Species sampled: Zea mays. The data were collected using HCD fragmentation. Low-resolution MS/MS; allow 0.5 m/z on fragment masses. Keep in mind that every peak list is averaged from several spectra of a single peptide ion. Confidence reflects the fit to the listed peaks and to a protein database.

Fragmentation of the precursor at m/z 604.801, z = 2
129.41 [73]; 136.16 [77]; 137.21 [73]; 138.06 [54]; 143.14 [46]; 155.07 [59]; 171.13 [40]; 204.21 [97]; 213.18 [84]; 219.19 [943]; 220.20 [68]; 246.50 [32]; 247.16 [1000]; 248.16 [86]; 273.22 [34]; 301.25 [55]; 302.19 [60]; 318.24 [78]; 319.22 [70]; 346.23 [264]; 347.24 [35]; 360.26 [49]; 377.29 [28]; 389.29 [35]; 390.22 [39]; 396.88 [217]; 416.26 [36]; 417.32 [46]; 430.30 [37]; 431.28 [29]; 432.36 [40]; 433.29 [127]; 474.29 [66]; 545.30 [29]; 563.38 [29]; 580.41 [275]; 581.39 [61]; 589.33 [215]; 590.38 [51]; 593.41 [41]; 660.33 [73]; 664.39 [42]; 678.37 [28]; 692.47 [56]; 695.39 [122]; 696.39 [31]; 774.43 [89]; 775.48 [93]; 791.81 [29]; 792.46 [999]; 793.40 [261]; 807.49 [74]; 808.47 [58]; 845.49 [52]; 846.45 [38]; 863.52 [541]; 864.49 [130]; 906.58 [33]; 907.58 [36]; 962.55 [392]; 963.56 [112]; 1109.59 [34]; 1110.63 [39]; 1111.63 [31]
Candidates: {"VFVAPDFNDGK": "99%"}
Mods: none
Calculated mass: 1207.5873 Da
Share of listed intensity explained: 77%
Residues whose order the peaks leave open: G10-K11
Peak identities:
- y2, 204.21
- y3, 319.22
- y4, 433.29
- y5, 580.41
- y6, 695.39
- y7, 792.46
- y7++, 396.88
- y8, 863.52
- y8++, 432.36
- y9, 962.55
- y10, 1109.59
- b2, 247.16
- b3, 346.23
- b4, 417.32
- y3-H2O, 301.25
- y3-NH3, 302.19
- y4-NH3, 416.26
- y5-NH3, 563.38
- y6-NH3, 678.37
- y7-H2O, 774.43
- y7-NH3, 775.48
- y8-H2O, 845.49
- a2, 219.19
- a3, 318.24
- a4, 389.29
- y5 isotope, 581.39
- y6 isotope, 696.39
- y7 isotope, 793.40
- y8 isotope, 864.49
- y9 isotope, 963.56